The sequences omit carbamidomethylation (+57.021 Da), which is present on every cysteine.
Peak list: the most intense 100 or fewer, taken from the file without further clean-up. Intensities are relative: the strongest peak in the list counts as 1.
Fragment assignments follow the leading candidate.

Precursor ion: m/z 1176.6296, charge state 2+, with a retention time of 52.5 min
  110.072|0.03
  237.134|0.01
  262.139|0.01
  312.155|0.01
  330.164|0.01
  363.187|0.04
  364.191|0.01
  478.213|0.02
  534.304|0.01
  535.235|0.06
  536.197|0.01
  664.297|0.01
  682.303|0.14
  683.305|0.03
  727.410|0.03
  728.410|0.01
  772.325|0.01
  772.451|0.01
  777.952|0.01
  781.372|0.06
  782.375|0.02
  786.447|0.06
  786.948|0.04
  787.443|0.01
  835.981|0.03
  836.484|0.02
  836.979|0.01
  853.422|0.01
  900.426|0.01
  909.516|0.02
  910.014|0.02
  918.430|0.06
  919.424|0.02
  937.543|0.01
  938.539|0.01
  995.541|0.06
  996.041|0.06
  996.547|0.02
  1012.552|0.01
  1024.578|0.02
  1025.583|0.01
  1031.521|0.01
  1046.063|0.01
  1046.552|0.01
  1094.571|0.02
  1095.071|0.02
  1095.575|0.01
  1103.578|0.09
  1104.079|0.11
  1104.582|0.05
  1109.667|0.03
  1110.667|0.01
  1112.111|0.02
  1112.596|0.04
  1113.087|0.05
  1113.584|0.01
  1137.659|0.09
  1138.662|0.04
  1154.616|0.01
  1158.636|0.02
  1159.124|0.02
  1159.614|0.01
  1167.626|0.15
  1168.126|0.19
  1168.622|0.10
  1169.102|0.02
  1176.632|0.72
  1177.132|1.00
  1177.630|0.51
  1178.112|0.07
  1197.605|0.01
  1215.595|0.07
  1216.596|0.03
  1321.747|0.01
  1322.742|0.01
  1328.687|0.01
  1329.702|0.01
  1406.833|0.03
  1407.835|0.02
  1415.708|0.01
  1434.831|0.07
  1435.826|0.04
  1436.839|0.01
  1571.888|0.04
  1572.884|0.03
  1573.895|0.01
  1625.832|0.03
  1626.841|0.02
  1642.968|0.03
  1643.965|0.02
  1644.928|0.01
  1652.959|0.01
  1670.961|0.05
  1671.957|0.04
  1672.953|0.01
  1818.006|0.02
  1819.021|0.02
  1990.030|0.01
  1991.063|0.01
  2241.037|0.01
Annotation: 262.139: y2 | 363.187: y3 | 478.213: y4 | 535.235: y5 | 682.303: y6 | 781.372: y7 | 918.430: y8 | 1031.521: y9 | 1215.595: y11 | 1328.687: y12 | 1415.708: y13 | 1112.111: y20^2+ | 330.164: b3 | 727.410: b6 | 937.543: b8 | 1024.578: b9 | 1137.659: b10 | 1321.747: b12 | 1434.831: b13 | 1571.888: b14 | 786.447: b14^2+ | 1670.961: b15 | 835.981: b15^2+ | 909.516: b16^2+ | 995.541: b18^2+ | 1046.063: b19^2+ | 1103.578: b20^2+ | 664.297: y6-H2O | 900.426: y8-H2O | 312.155: b3-H2O | 1652.959: b15-H2O | 1094.571: b20-H2O^2+ | 1109.667: a10 | 1406.833: a13 | 1642.968: a15 | 1167.626: precursor-H2O^2+ | 1176.632: precursor^2+ | 237.134: internal HV | 534.304: internal PSLHV | 110.072: imm(H) | 364.191: y3 isotope | 683.305: y6 isotope | 728.410: b6 isotope | 782.375: y7 isotope | 786.948: b14^2+ isotope | 787.443: b14^2+ 2nd isotope | 836.484: b15^2+ isotope | 836.979: b15^2+ 2nd isotope | 910.014: b16^2+ isotope | 938.539: b8 isotope | 996.041: b18^2+ isotope | 996.547: b18^2+ 2nd isotope | 1025.583: b9 isotope | 1095.071: b20-H2O^2+ isotope | 1095.575: b20-H2O^2+ 2nd isotope | 1104.079: b20^2+ isotope | 1104.582: b20^2+ 2nd isotope | 1110.667: a10 isotope | 1138.662: b10 isotope | 1168.126: precursor-H2O^2+ isotope | 1168.622: precursor-H2O^2+ 2nd isotope | 1177.132: precursor^2+ isotope | 1177.630: precursor^2+ 2nd isotope | 1216.596: y11 isotope | 1322.742: b12 isotope | 1407.835: a13 isotope | 1435.826: b13 isotope | 1436.839: b13 2nd isotope | 1572.884: b14 isotope | 1573.895: b14 2nd isotope | 1643.965: a15 isotope | 1671.957: b15 isotope | 1672.953: b15 2nd isotope
Candidates:
- ESILQRPLSLPSLHVFGDTDK, 0.99
Chemical formula: C105H170N28O33
Monoisotopic mass: 2351.2485 Da
Precursor error: -1.6 ppm
Explained intensity: 91%
Bonds covered: 15 of 20
Organism: Homo sapiens

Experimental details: Taxonomy: Homo sapiens. Digestion of the proteins employed trypsin. Fragmentation method: HCD.